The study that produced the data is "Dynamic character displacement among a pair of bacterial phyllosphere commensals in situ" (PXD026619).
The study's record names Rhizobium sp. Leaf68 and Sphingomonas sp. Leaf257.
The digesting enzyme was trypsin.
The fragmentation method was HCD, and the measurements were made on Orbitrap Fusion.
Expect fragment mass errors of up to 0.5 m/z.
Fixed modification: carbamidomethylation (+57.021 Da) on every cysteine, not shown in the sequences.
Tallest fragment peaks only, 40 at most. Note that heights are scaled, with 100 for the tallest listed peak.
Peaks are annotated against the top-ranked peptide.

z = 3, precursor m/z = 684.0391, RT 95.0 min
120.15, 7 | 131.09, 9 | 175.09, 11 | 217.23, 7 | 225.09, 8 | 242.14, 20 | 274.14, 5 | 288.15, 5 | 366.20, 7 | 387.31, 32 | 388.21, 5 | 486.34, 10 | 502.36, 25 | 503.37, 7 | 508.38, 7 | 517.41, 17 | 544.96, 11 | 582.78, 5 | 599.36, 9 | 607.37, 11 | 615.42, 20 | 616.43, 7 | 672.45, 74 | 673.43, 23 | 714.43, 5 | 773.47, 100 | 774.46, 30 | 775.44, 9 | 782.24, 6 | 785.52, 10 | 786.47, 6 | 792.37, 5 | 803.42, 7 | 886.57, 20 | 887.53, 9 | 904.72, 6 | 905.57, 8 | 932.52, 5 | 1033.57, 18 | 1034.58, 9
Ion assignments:
- 773.47: y7
- 672.45: y6
- 387.31: y3
- 774.46: y7 isotope
- 502.36: y4
- 673.43: y6 isotope
- 242.14: b2
- 615.42: y5
- 886.57: y8
- 1033.57: b9
- 517.41: b9²⁺
- 607.37: b5
- 175.09: y1
- 785.52: b7-H2O
- 1034.58: b9 isotope
- 225.09: b2-NH3
- 503.37: y4 isotope
- 803.42: b7
- 616.43: y5 isotope
- 508.38: b9-H2O²⁺
- 388.21: y3 isotope
- 582.78: b10²⁺
- 274.14: y2
Suggested sequence: LQVEHPVTEMITGLDLVR
Match confidence: high
Not ruled out: -
Formula: C90H152N24O28S | Precursor error: +1.3 ppm | Matched intensity: 79% | Observed mass: 2049.095 Da | Order not shown by the fragments: L1-Q2, V3-H5, P6-V7, T8-E9